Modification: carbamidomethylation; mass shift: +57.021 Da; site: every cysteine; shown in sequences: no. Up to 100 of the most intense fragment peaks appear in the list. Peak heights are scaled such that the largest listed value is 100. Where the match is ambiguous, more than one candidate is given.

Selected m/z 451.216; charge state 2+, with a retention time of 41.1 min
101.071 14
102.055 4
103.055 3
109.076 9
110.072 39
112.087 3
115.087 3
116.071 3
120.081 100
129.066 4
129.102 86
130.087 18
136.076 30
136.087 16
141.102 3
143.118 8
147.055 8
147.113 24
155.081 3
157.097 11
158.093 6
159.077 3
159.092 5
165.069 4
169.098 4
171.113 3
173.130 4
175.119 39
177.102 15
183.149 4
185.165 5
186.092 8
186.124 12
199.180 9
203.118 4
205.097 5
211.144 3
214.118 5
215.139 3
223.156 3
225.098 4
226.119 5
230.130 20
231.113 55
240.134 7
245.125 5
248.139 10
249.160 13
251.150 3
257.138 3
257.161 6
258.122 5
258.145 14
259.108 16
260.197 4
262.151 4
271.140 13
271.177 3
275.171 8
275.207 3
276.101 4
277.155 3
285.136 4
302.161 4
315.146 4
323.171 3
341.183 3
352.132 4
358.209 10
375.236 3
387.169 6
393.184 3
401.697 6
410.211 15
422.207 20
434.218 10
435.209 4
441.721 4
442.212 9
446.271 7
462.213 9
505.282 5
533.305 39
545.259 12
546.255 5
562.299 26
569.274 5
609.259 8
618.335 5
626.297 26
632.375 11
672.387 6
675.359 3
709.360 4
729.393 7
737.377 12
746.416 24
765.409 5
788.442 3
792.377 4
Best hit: QFGFM(ox)QK
Estimated probability: 99%
PTMs: oxidation on M5; Calculated monoisotopic mass: 900.4164 Da; Intensity explained: 38%; Bonds covered: 5 of 6; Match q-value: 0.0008; Protein match: Inositol 1,4,5-trisphosphate-gated calcium channel ITPR1 (ITPR1, Q14643); Position in protein: 577-583; Neutral mass: 900.417 Da
Assignments:
F immonium	120.08
y1-18	129.10
y5	626.30
y5-64	562.30
y1	147.11
y3	422.21
y1-17	130.09
b2-17	259.11
y2-17	258.15
a1	101.07
a2	248.14
y3-64	358.21
b4-18	462.21
parent-18(2+)	442.21
y2	275.17
y2-18	257.16
b2-18	258.12
y4	569.27
int GFM(ox)	352.13
b3-18	315.15

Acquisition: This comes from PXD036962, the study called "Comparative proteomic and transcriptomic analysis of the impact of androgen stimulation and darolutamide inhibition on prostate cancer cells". The sample analysed here came from Homo sapiens. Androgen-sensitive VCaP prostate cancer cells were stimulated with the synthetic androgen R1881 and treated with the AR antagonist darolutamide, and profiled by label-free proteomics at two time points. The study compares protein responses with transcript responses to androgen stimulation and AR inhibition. The sample: strain: VCaP; material: prostate cancer cell line. Protein cleavage by trypsin. Instrument used: Q Exactive Plus. Fragmentation used: HCD.